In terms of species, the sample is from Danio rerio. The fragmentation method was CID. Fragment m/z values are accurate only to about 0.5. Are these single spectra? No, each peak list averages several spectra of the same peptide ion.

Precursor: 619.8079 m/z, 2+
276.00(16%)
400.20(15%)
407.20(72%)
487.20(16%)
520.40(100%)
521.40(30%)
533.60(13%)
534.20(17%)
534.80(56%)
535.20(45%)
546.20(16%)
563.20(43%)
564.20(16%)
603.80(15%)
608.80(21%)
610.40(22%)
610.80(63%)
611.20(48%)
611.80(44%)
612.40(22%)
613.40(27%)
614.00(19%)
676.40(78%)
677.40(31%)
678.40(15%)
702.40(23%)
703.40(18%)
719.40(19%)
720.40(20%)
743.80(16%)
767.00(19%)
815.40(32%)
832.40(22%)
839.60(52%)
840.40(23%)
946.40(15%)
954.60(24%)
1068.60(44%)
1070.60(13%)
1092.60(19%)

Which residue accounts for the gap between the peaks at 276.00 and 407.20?
The spacing of 131.20 matches methionine (M), whose residue mass is 131.04.

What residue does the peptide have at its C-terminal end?
K = lysine.

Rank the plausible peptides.
GLNDYGVLMEK
ID confidence: confident

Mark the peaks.
y_4: 520.40
y_6: 676.40
y_3: 407.20
p-H2O++: 610.80
y_9++: 534.80
y_7: 839.60
y_9: 1068.60
b_5: 563.20
y_6 isotope: 677.40
y_4 isotope: 521.40
y_8: 954.60
y_7 isotope: 840.40
b_7-NH3: 702.40
b_8: 832.40
b_7: 719.40
b_10: 1092.60
y_2: 276.00
b_5-NH3: 546.20
b_5 isotope: 564.20
b_9-NH3: 946.40
b_4: 400.20

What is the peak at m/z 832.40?
m/z 832.40 represents b_8, namely the first 8 residues (GLNDYGVL), charge 1+.

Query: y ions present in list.
y2, y3, y4, y6, y7, y8 and y9.